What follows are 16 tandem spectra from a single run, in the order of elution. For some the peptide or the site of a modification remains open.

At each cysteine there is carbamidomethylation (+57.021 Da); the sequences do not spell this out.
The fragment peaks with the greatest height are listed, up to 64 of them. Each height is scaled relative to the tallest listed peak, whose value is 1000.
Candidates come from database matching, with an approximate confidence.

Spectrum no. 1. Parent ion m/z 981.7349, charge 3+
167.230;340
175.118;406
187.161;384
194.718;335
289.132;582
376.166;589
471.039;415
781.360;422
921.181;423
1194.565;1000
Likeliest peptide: CKSPTSDHVNGHCTS(ph)PTSQSCSSGKR isolated at M+1
Match confidence: very weak, 25%
Could also be: CKSPT(ph)SDHVN(deam)GHCTSPTSQSCSSGKR, very weak, 20%
Interpreted peaks, assuming the first:
- 175.12: y1 +R
- 781.36: y7
- 1194.57: y11
- 289.13: b2 +CK
- 376.17: b3 +S

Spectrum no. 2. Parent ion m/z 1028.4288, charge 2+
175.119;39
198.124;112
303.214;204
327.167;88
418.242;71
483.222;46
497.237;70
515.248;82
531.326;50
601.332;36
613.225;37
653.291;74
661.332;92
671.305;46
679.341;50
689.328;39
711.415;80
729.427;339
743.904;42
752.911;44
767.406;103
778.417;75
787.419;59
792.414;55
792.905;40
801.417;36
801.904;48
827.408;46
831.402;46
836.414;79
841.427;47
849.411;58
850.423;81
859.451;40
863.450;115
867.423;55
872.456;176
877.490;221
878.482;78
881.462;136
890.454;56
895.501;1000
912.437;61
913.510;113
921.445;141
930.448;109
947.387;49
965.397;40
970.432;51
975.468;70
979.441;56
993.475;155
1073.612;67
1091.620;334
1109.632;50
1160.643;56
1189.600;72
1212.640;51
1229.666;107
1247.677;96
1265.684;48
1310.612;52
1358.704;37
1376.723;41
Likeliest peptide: TSS(ph)KESS(ph)PVPS(ph)PTLDRK
Match confidence: very weak, 25%
Could also be: T(ph)SSKESS(ph)PVPS(ph)PTLDRK, very weak, 25%; TS(ph)SKESS(ph)PVPS(ph)PTLDRK, very weak, 20%; TSS(ph)KES(ph)SPVPS(ph)PTLDRK, very weak, 10%
Localization is not certain.
Interpreted peaks, assuming the first:
- 303.21: y2 +RK
- 418.24: y3 +D
- 531.33: y4 +L
- 729.43: y6 +PT
- 993.48: y8 +PS(ph)
- 1189.60: y10 +PV
- 613.23: b5
- 711.42: y6-H2O
- 895.50: y8-H3PO4
- 975.47: y8-H2O
- 1091.62: y10-H3PO4
- 801.90: y14-H3PO4^2+
- 515.25: b5-H3PO4
- 965.40: b9-H3PO4
- 979.44: precursor-H3PO4^2+

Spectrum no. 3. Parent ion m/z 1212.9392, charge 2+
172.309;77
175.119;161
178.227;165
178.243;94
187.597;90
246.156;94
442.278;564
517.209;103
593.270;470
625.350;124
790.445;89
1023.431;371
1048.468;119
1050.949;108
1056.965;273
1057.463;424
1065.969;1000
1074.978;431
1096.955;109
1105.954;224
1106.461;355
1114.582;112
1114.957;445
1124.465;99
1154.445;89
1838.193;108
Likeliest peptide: RASYDSVEDS(ph)S(ph)ESENS(ph)PVAR
Match confidence: weak, 40%
Could also be: RASYDSVEDS(ph)SES(ph)ENS(ph)PVAR, very weak, 25%; RASYDSVEDSS(ph)ES(ph)ENS(ph)PVAR, very weak, 20%
Localization is not certain.
Interpreted peaks, assuming the first:
- 175.12: y1 +R
- 246.16: y2 +A
- 442.28: y4 +PV
- 593.27: b5
- 1023.43: b9

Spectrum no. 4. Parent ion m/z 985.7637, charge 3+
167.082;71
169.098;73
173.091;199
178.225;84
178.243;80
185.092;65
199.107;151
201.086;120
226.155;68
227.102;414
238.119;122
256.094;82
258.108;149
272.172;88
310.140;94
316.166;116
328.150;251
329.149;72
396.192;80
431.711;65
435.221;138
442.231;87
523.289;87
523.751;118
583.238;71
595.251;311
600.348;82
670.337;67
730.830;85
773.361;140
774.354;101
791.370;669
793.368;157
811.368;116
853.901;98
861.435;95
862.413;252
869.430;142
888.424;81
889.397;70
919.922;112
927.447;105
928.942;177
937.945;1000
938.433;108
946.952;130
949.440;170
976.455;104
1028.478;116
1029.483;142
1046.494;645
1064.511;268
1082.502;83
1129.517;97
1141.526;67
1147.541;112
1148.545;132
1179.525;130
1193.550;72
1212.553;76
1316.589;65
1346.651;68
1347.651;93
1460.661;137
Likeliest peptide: GSEPET(ph)PSEKVEGSNGAATPSAPVCGSGSK isolated at M+1
Match confidence: weak, 40%
Could also be: GSEPETPSEKVEGS(ph)NGAATPSAPVCGSGSK isolated at M+1, very weak, 30%; GSEPETPS(ph)EKVEGSNGAATPSAPVCGSGSK isolated at M+1, very weak, 10%
Localization is not certain.
Interpreted peaks, assuming the first:
- 435.22: y5
- 595.25: y6 +C
- 791.37: y8 +PV
- 396.19: y8^2+
- 862.41: y9 +A
- 431.71: y9^2+
- 949.44: y10 +S
- 1046.49: y11 +P
- 523.75: y11^2+
- 1147.54: y12 +T
- 1346.65: y15 +GAA
- 1460.66: y16 +N
- 730.83: y16^2+
- 774.35: y17^2+ +S
- 773.36: y8-H2O
- 1028.48: y11-H2O
- 1029.48: y11-NH3
- 1129.52: y12-H2O
- 256.09: b3-H2O
- 583.24: b6-H3PO4
- 442.23: internal PSEK
- 670.34: internal PSEKVE
- 1148.55: y12 isotope
- 1347.65: y15 isotope

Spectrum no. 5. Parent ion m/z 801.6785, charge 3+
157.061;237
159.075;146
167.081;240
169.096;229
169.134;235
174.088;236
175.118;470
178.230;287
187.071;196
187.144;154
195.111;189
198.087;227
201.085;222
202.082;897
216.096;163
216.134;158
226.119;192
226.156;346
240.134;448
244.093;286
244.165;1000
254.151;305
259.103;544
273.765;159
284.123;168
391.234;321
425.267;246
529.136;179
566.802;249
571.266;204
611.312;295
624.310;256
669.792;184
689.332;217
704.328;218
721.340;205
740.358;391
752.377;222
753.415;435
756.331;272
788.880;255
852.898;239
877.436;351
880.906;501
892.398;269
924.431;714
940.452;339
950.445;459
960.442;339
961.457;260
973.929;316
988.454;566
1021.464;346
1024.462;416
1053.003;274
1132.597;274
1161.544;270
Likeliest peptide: NSGAGAS(ph)GGSGSGEN(deam)GRVVSQDFPK
Match confidence: moderate, 75%
Interpreted peaks:
- 244.17: y2 +PK
- 391.23: y3 +F
- 721.34: y6 +SQD
- 1132.60: y10
- 566.80: y10^2+
- 202.08: b2 +NS
- 259.10: b3 +G
- 226.16: y2-H2O
- 704.33: y6-NH3
- 852.90: y17-NH3^2+
- 880.91: y18-H2O^2+
- 924.43: y19-H3PO4^2+
- 988.45: y21-H3PO4^2+
- 174.09: a2
- 198.09: internal SGA-H2O
- 216.10: internal SGA

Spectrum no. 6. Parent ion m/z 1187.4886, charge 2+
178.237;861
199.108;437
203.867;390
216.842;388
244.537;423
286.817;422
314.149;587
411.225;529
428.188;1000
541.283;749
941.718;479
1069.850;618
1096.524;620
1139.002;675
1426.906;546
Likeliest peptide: none found

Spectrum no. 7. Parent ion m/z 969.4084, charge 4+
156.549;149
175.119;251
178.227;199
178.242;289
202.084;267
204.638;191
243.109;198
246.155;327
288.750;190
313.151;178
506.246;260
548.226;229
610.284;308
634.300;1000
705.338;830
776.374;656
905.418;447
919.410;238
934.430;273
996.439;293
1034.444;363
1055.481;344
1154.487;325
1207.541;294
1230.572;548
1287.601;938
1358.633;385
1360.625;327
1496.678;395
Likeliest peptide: DAKPES(ph)PSEGN(deam)GVNSSENQNQEHAGPVEEAAGAMEAR
Match confidence: very weak, 35%
Could also be: DAKPES(ph)PSEGNGVNSSENQN(deam)QEHAGPVEEAAGAMEAR, very weak, 25%; DAKPES(ph)PSEGNGVNSSEN(deam)QNQEHAGPVEEAAGAMEAR, very weak, 15%; DAKPES(ph)PSEGNGVNSSENQNQ(deam)EHAGPVEEAAGAMEAR, very weak, 5%
Interpreted peaks, assuming the first:
- 175.12: y1 +R
- 246.16: y2 +A
- 506.25: y4 +ME
- 634.30: y6 +GA
- 705.34: y7 +A
- 776.37: y8 +A
- 905.42: y9 +E
- 1034.44: y10 +E
- 1230.57: y12 +PV
- 1287.60: y13 +G
- 1358.63: y14 +A
- 1154.49: y22-NH3^2+
- 610.28: b6-H3PO4
- 548.23: b11-H3PO4^2+
- 202.08: internal NS
- 243.11: internal NQ

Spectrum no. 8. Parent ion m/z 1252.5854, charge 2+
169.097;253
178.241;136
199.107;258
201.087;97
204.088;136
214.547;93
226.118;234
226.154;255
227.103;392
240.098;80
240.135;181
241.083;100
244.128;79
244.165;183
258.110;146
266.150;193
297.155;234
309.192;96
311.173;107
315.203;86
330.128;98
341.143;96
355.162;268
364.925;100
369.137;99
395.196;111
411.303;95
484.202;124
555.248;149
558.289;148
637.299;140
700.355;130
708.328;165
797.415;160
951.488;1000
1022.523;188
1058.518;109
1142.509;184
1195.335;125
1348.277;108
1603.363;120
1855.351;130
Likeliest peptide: no peptide assigned

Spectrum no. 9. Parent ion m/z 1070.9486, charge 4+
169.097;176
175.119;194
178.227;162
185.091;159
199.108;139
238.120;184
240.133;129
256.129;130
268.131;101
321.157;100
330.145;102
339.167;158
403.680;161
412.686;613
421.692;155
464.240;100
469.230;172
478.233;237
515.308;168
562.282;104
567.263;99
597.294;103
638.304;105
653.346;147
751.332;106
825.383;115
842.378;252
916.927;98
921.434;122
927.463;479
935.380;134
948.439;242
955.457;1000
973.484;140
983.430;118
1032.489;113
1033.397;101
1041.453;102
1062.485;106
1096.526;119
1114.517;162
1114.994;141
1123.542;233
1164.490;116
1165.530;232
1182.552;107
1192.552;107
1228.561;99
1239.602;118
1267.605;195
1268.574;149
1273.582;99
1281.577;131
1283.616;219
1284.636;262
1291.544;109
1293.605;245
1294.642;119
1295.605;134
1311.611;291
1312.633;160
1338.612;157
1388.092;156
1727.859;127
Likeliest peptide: unidentified

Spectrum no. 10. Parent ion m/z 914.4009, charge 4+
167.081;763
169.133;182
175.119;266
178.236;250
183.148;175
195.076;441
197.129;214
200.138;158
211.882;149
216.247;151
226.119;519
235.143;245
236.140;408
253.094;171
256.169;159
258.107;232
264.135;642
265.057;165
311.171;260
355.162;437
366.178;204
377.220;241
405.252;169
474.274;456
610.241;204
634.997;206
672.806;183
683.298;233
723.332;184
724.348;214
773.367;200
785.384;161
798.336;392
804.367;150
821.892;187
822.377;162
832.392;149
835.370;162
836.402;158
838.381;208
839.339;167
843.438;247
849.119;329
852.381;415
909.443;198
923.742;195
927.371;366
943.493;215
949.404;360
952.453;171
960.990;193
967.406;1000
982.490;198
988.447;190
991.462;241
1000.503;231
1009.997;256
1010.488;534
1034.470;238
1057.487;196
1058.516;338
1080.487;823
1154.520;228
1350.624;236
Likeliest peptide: EVHDELEDLPS(ph)PPPPLS(ph)PPPTTS(ph)PHKQTEDK
Match confidence: weak, 50%
Could also be: EVHDELEDLPS(ph)PPPPLS(ph)PPPT(ph)TSPHKQTEDK, very weak, 20%; EVHDELEDLPS(ph)PPPPLS(ph)PPPTT(ph)SPHKQTEDK, very weak, 15%
Localization is not certain.
Interpreted peaks, assuming the first:
- 982.49: y8
- 821.89: y14^2+
- 366.18: b3 +EVH
- 610.24: b5 +DE
- 723.33: b6 +L
- 852.38: b7 +E
- 967.41: b8 +D
- 1080.49: b9 +L
- 724.35: y13-H3PO4^2+
- 1010.00: y18-H3PO4^2+
- 1058.52: y19-H3PO4^2+
- 949.40: b8-H2O
- 405.25: internal PPPL

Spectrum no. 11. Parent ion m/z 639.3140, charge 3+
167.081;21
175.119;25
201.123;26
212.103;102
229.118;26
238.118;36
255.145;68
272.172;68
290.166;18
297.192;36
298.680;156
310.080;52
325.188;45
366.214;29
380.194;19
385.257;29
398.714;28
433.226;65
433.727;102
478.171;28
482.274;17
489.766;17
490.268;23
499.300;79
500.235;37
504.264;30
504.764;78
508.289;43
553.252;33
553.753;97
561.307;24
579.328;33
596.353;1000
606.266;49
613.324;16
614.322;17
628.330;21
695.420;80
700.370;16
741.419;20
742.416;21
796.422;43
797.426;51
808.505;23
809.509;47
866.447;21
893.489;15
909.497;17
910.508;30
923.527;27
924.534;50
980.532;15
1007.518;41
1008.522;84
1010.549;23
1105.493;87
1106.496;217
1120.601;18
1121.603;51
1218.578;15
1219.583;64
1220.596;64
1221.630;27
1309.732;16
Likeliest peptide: unassigned

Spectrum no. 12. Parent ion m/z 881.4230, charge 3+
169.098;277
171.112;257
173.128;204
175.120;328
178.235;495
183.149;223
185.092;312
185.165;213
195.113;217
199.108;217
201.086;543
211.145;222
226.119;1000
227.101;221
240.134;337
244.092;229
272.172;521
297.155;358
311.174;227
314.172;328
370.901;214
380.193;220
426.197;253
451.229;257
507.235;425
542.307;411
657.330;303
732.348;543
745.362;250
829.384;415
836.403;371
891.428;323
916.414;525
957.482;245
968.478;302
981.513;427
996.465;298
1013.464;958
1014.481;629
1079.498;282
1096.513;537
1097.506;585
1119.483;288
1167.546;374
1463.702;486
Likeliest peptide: GPGDVVSIEILPGAAAT(ph)PSGDDAQAPR isolated at M+1
Match confidence: strong, 90%
Interpreted peaks:
- 175.12: y1 +R
- 272.17: y2 +P
- 542.31: y5 +AQA
- 657.33: y6 +D
- 829.38: y8 +GD
- 916.41: y9 +S
- 1013.46: y10 +P
- 507.24: y10^2+
- 426.20: b5
- 1096.51: y11-H3PO4
- 1167.55: y12-H3PO4
- 1463.70: y16-H3PO4
- 732.35: y16-H3PO4^2+
- 836.40: b9-H2O
- 226.12: internal PGA
- 297.16: internal QAP
- 314.17: internal DVV

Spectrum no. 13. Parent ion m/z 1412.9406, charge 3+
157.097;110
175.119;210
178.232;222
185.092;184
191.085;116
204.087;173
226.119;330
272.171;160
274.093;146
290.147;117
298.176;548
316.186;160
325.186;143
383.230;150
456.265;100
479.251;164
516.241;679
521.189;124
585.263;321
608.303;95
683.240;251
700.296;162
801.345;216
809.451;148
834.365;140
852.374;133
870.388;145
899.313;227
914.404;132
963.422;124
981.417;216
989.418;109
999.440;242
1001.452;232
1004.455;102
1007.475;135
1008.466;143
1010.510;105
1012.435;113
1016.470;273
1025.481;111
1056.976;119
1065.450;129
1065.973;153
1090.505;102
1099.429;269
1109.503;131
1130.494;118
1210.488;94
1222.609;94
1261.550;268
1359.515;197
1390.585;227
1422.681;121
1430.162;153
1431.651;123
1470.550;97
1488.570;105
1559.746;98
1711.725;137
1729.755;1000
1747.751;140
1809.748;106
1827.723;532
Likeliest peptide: S(ph)MQFDDSIGVLQANSQGFTPPGMDRSS(ph)PDNSPVHGMLR isolated at M+1
Match confidence: very weak, 25%
Could also be: S(ph)MQFDDSIGVLQANSQGFT(ph)PPGMDRSSPDNSPVHGMLR isolated at M+1, very weak, 10%; S(ph)MQFDDS(ph)IGVLQANSQGFTPPGMDRSSPDNSPVHGMLR isolated at M+1, very weak, 5%
Localization is not certain.
Interpreted peaks, assuming the first:
- 175.12: y1 +R
- 809.45: y7
- 1010.51: y9 +NS
- 1222.61: y11 +PD
- 1747.75: y15
- 1065.45: y19^2+
- 1729.76: y15-H2O
- 1016.47: y19-H3PO4^2+

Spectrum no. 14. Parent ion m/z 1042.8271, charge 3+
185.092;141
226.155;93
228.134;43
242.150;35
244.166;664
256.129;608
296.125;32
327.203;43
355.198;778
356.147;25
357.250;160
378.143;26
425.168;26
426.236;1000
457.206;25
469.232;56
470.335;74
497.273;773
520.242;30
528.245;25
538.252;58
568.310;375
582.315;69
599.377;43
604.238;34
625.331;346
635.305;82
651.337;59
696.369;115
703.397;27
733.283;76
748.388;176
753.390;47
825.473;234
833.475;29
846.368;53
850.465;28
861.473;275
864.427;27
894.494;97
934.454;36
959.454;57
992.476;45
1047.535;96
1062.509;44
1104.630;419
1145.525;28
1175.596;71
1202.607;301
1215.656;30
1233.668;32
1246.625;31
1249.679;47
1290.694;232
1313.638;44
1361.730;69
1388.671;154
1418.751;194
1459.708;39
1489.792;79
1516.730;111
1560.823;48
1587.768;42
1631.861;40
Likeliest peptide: unidentified

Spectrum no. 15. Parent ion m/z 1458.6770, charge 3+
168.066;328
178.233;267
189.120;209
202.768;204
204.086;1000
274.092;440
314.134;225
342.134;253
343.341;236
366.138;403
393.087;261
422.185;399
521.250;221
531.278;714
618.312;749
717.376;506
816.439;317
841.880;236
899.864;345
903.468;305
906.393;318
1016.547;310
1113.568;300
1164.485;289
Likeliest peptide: TQEPAEPQKDELLGFTDQSFS(ph)PEDAESLSVLSVVSPDTAK isolated at M+2
Match confidence: very weak, 15%
Could also be: TQEPAEPQKDELLGFTDQSFSPEDAESLS(ph)VLSVVSPDTAK isolated at M+2, very weak, 15%; T(ph)Q(deam)EPAEPQKDELLGFTDQSFSPEDAESLSVLSVVSPDTAK isolated at M+1, very weak, 10%; TQEPAEPQKDELLGFTDQSFSPEDAES(ph)LSVLSVVSPDTAK isolated at M+2, very weak, 10%
Interpreted peaks, assuming the first:
- 531.28: y5
- 618.31: y6 +S
- 717.38: y7 +V
- 816.44: y8 +V
- 903.47: y9 +S
- 1016.55: y10 +L
- 342.13: b3-NH3
- 314.13: internal PDT

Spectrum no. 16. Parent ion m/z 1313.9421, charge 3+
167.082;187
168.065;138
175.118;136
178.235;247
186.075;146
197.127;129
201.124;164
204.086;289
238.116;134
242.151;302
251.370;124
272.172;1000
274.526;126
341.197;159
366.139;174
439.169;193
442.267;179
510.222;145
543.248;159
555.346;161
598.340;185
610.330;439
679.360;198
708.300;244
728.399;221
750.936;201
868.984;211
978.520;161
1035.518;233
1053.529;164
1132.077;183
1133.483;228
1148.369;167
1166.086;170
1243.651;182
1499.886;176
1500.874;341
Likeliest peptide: LSLQLPILHHAYLPSIGGVDASCVS(ph)PCVS(ph)PTAS(ph)PR
Match confidence: weak, 55%
Could also be: LSLQLPILHHAYLPSIGGVDAS(ph)CVSPCVS(ph)PTAS(ph)PR, very weak, 10%; LSLQLPILHHAYLPS(ph)IGGVDASCVSPCVS(ph)PTAS(ph)PR, very weak, 10%
Localization is not certain.
Interpreted peaks, assuming the first:
- 175.12: y1 +R
- 272.17: y2 +P
- 439.17: y3 +S(ph)
- 708.30: y6 +PTA
- 201.12: b2 +LS
- 442.27: b4 +LQ
- 555.35: b5 +L
- 1499.89: b13
- 341.20: y3-H3PO4
- 610.33: y6-H3PO4
- 1133.48: y10-H3PO4

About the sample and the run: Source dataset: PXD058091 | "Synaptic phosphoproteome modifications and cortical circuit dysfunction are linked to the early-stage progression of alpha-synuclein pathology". The biological source of the sample is Mus musculus. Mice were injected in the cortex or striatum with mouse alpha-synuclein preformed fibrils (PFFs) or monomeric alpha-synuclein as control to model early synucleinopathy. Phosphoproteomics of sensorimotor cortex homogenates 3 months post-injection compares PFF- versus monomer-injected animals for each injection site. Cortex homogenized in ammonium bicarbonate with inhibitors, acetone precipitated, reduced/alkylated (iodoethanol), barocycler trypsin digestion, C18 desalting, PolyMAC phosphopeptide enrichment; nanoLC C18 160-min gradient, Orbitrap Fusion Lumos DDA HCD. Digestion protease: trypsin. Fragmentation: HCD; instrument: Orbitrap Fusion Lumos.